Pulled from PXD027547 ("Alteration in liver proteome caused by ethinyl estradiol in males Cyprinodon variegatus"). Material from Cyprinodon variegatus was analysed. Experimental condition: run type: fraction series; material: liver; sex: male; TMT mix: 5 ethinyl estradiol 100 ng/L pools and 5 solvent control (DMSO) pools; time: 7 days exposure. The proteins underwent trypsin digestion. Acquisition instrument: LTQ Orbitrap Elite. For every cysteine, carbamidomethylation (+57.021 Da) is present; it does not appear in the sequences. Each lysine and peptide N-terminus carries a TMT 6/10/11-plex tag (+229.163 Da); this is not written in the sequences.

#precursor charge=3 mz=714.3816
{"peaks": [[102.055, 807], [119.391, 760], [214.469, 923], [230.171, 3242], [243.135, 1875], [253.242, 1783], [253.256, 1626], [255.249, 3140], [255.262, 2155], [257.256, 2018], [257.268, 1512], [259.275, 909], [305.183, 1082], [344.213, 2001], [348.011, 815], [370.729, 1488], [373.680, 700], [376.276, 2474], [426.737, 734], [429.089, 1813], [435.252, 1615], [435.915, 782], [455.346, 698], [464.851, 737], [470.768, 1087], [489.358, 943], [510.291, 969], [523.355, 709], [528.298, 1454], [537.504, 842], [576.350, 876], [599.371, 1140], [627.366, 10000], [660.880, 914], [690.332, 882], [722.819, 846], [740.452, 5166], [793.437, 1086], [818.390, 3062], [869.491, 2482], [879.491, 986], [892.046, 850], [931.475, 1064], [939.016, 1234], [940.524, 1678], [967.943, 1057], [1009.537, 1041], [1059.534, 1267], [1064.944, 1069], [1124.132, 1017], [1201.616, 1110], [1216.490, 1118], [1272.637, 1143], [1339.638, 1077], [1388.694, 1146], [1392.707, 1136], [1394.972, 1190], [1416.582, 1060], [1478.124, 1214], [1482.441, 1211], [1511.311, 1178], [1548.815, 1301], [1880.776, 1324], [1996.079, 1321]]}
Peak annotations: 690.332 [y6], 818.390 [y7], 931.475 [y8], 1059.534 [y10], 1201.616 [y12], 1272.637 [y13], 344.213 [b1], 528.298 [b3], 627.366 [b4], 740.452 [b5], 869.491 [b6], 940.524 [b7], 510.291 [b3-H2O], 1548.815 [b14-NH3], 599.371 [a4], 102.055 [E immonium], 230.171 [intact tag]
Interpretation: NPSVLEAAAGAIQNLCAGR - 99%
Formula: C87[13C]4H154N27[15N]O29S; Precursor mass error: -1.5 ppm; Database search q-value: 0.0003; Neutral mass: 2140.123 Da; Order not shown by the fragments: P2-S3, G10-A11, N14-R19